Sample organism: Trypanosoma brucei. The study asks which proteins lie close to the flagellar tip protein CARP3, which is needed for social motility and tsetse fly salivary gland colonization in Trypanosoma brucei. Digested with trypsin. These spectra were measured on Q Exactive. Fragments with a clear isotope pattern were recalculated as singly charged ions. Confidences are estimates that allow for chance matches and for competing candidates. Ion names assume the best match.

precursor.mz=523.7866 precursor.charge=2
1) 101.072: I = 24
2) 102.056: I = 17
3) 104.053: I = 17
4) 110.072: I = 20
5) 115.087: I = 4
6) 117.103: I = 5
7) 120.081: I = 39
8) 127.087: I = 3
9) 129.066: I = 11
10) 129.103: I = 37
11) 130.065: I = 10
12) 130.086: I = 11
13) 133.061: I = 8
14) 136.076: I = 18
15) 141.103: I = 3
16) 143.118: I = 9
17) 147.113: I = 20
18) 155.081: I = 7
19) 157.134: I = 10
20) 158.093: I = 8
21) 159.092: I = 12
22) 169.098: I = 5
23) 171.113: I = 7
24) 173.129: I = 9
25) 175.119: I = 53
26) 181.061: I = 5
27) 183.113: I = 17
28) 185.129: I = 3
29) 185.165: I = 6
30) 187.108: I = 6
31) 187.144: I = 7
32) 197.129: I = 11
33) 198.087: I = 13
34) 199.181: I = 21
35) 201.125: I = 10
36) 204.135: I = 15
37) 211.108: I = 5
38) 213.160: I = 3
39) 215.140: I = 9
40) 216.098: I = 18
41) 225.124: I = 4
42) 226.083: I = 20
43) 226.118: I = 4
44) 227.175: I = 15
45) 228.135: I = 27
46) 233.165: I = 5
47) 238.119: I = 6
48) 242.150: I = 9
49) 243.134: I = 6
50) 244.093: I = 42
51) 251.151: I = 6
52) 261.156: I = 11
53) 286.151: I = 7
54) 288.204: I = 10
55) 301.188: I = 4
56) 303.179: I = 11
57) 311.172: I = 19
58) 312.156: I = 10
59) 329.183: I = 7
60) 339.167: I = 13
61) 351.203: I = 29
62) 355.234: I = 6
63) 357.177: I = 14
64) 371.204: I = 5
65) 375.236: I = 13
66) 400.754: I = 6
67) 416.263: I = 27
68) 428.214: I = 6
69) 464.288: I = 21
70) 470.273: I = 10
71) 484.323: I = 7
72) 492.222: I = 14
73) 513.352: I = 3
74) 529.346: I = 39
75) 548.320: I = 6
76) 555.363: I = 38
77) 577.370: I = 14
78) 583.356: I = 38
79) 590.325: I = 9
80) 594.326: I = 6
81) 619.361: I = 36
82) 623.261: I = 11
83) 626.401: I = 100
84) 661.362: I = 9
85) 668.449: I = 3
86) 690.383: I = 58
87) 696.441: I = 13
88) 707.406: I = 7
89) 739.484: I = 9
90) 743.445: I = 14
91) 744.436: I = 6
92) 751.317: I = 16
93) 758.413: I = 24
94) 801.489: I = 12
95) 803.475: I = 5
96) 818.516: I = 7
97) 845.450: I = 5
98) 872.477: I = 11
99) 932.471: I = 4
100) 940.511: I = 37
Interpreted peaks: 175.119 -> y1+ | 288.204 -> y2+ | 548.320 -> y4+ | 619.361 -> y5+ | 803.475 -> y7+ | 244.093 -> b2+ | 357.177 -> b3+ | 428.214 -> b4+ | 158.093 -> y1-NH3+ | 484.323 -> y4-CH4SO+ | 555.363 -> y5-CH4SO+ | 626.401 -> y6-CH4SO+ | 739.484 -> y7-CH4SO+ | 226.083 -> b2-H2O+ | 339.167 -> b3-H2O+ | 216.098 -> a2+ | 329.183 -> a3+ | 104.053 -> immonium M
Candidate peptides:
1. (+27.99)-NTLAAM(+15.99)LIR: possible, 50%
2. NT(+27.99)LAAM(+15.99)LIR: unlikely, 35%
Same sequence; the site is what is uncertain.
From protein: Bifunctional ligase/repressor BirA (birA, P06709); Residues: 236-244; Neutral mass: 1045.559 Da